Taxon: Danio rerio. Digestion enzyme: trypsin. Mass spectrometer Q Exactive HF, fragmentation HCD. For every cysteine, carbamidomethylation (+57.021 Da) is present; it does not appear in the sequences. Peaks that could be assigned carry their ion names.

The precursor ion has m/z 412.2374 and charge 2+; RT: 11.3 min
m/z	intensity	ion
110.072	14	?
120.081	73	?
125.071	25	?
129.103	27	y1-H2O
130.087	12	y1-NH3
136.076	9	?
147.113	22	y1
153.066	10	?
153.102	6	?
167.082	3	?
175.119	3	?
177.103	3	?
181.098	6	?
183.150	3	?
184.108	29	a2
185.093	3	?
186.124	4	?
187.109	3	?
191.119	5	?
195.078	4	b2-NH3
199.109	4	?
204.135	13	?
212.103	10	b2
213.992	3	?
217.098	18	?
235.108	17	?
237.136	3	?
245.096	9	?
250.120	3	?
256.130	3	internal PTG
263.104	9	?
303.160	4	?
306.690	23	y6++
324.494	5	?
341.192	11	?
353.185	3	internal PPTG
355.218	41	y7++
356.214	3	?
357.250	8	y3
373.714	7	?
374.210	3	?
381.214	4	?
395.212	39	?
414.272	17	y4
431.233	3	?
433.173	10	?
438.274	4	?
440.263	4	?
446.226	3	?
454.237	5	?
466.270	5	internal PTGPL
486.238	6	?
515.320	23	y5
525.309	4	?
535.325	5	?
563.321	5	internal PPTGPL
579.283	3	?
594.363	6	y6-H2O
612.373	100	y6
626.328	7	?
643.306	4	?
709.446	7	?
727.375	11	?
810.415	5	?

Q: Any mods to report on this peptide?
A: No, none.

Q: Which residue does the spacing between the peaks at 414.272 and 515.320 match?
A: The step is 101.048; threonine (T) has residue mass 101.048 and matches it.

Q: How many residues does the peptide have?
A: 8 residues.

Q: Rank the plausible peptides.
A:
- NPPTGPLK: secure

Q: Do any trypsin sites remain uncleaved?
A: Zero.

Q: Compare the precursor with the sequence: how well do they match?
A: By calculation the m/z is 412.2373, which means an error of +0.4 ppm.

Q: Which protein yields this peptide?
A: Sucrase-isomaltase, intestinal (si, A0AC58HWA7), residues 170 to 177.